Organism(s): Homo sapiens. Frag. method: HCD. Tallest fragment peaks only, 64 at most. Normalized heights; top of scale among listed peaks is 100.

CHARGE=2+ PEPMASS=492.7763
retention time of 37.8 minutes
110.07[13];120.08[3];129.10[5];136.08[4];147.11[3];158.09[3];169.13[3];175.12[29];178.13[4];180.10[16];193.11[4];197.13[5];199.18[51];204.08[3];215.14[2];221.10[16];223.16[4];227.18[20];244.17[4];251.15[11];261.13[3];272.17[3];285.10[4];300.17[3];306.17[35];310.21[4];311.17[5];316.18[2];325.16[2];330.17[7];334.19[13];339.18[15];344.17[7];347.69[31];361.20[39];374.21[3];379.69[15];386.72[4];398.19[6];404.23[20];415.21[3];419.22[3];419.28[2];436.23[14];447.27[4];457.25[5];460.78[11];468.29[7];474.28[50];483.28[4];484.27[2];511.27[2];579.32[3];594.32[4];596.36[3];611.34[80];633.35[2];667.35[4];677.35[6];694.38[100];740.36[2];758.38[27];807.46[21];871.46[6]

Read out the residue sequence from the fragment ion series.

The neutral mass of the precursor (m/z 492.7763, 2+) is 983.538 Da.

Start at 19.018 (water plus a proton) and follow the y series from the C-terminus:
y1 175.12: +156.10 = R
y2 361.20: +186.08 = W
y3 474.28: +113.08 = L/I
y4 611.34: +137.06 = H
y5 758.38: +147.04 = M(+15.99)
y6 871.46: +113.08 = L/I
Step from the last y ion to MH+: 113.09 = L/I

b fragments, read from the N-terminus, starting with one proton (1.007):
b2 227.18: +226.17 = tentatively L/I + L/I
b3 374.21: +147.03 = M(+15.99)
b4 511.27: +137.06 = H
Remaining mass between the last b ion and MH+ - H2O: 455.26 = a gap (residues unknown)

So the match is ILM(+15.99)HLWR, and its mass works out to 983.537 Da. The ladders do not distinguish L from I.

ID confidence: very strong, 99%
What each peak is: 694.38: y5-CH4SO, 611.34: y4, 199.18: a2, 474.28: y3, 361.20: y2, 306.17: y4++, 347.69: y5-CH4SO++, 175.12: y1, 758.38: y5, 807.46: y6-CH4SO, 227.18: b2, 404.23: y6-CH4SO++, 379.69: y5++, 436.23: y6++, 110.07: imm H, 460.78: parent-CH4SO++, 251.15: internal HL, 344.17: y2-NH3, 398.19: internal LM(+15.99)H, 871.46: y6, 457.25: y3-NH3, 483.28: a4, 223.16: internal HL-CO, 594.32: y4-NH3, 285.10: internal M(+15.99)H, 447.27: b4-CH4SO, 310.21: b3-CH4SO, 374.21: b3, 261.13: internal LM(+15.99), 300.17: internal LW, 158.09: y1-NH3, 511.27: b4